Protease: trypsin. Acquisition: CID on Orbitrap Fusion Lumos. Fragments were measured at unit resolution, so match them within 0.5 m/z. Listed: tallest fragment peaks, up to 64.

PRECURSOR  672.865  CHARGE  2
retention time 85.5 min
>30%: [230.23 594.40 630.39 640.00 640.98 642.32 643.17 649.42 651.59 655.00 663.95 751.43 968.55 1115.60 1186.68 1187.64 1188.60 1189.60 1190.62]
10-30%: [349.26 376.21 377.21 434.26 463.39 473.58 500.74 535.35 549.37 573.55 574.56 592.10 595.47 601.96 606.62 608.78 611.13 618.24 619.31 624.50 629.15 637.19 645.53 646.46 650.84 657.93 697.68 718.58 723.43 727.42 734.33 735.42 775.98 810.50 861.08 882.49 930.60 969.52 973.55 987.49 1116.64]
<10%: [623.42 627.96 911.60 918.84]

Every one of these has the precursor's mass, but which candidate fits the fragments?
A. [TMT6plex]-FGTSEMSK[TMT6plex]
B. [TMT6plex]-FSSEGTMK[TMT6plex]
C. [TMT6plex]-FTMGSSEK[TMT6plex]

Answer: A, [TMT6plex]-FGTSEMSK[TMT6plex]. Matched b and y ions per candidate: 12 for A, 5 for B and 6 for C.

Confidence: 0.99
Peak labels: y1 376.21 | y2 463.39 | y3 594.40 | y4 723.43 | y5 810.50 | y6 911.60 | y7 968.55 | b1 377.21 | b2 434.26 | b3 535.35 | b5 751.43 | b6 882.49 | a1 349.26 | precursor-H2O^2+ 663.95 | y3 M+1 595.47